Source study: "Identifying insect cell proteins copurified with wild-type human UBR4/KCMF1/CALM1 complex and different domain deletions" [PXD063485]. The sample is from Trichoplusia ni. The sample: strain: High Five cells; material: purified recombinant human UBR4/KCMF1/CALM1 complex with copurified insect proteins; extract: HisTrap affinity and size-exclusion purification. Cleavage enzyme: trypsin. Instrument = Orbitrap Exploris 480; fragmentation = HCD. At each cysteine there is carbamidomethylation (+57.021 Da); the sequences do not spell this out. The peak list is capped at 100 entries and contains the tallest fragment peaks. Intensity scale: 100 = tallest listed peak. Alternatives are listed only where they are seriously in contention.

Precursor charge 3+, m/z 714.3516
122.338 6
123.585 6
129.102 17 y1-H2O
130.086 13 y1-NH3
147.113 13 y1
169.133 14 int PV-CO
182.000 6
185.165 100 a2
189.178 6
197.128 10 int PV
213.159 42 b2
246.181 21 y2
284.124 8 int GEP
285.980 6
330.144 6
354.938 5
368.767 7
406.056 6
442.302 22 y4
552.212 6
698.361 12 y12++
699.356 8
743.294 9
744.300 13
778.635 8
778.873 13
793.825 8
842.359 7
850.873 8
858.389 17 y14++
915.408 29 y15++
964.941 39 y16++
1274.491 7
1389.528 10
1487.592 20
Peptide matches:
1. LVVNCCGPYRMYGEPVVK, probability 90%
Elemental formula: C94H149N25O26S3
Precursor error: +2.9 ppm
Matched intensity: 68%
Bond coverage: 7 of 17
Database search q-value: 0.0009
Source protein: Saccharopine dehydrogenase-like oxidoreductase (LOC113496382, A0A7E5VSQ4)
Protein positions: 85-102
Neutral mass: 2140.033 Da
Residues the ladder does not order: L1-V2, G7-E14, P15-V16